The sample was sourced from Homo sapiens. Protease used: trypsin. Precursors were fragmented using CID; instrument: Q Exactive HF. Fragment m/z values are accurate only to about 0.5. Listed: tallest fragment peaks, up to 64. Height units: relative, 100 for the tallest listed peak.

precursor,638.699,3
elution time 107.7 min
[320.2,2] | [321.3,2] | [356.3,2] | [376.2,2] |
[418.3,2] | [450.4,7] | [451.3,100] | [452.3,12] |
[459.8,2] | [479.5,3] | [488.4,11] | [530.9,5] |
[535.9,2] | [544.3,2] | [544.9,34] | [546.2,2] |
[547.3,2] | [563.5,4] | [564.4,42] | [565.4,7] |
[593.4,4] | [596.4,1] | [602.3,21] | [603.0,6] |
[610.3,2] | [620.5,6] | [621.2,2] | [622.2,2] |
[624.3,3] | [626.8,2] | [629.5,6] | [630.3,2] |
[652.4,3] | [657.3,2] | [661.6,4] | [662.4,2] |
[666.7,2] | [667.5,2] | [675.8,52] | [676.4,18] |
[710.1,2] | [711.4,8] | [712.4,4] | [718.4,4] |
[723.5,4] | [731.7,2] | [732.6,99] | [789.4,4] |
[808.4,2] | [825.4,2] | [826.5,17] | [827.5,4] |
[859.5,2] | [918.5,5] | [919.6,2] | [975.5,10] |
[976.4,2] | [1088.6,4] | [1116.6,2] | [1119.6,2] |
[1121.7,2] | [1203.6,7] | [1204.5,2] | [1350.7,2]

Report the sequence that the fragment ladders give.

Taking the precursor at m/z 638.699 with its charge of 3+, we get a neutral mass of 1913.075 Da.

y series, C-terminal end first, starting from the mass of water plus a proton (19.018):
y1 451.3: +432.3 = K(+304.21)
y2 564.4: +113.1 = L/I
y3 711.4: +147.0 = F
y4 826.5: +115.1 = D
Gap between the last y ion and the whole peptide (MH+): 1087.6 = a stretch that the mass alone does not identify

b ions: N-terminus first, starting mass one proton (1.007):
b1 418.3: +417.3 = L/I with the terminal +304.21
b ion 789.4: +371.1 = a stretch that the mass alone does not identify
b ion 918.5: +129.1 = E
b ion 975.5: +57.0 = G
b ion 1088.6: +113.1 = L/I
b ion 1203.6: +115.0 = D
b ion 1350.7: +147.1 = F
Remaining mass between the last b ion and MH+ - H2O: 545.4 = a mass that would fit K(+304.21) + L/I

Combined: (+304.21)-L<371.1>EGLDFLK(+304.21). These steps give only the mass of each gap. Mass does not tell L from I, so L stands for either.

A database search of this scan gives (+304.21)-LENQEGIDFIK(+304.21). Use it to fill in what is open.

ENQ accounts for the 371.1 gap (calc. 371.144).
The peptide's calculated mass is 1913.076 Da.

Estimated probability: 0.99
Ions assigned: 418.3 b1 | 451.3 y1 | 452.3 y1 isotope | 459.8 b5^2+ | 488.4 b6^2+ | 544.9 b7^2+ | 563.5 y7^2+ | 564.4 y2 | 565.4 y2 isotope | 593.4 b8-18^2+ | 602.3 b8^2+ | 675.8 b9^2+ | 711.4 y3 | 712.4 y3 isotope | 723.5 b10-18^2+ | 732.6 b10^2+ | 789.4 b4 | 826.5 y4 | 827.5 y4 isotope | 918.5 b5 | 919.6 b5 isotope | 975.5 b6 | 976.4 b6 isotope | 1088.6 b7 | 1203.6 b8 | 1204.5 b8 isotope | 1350.7 b9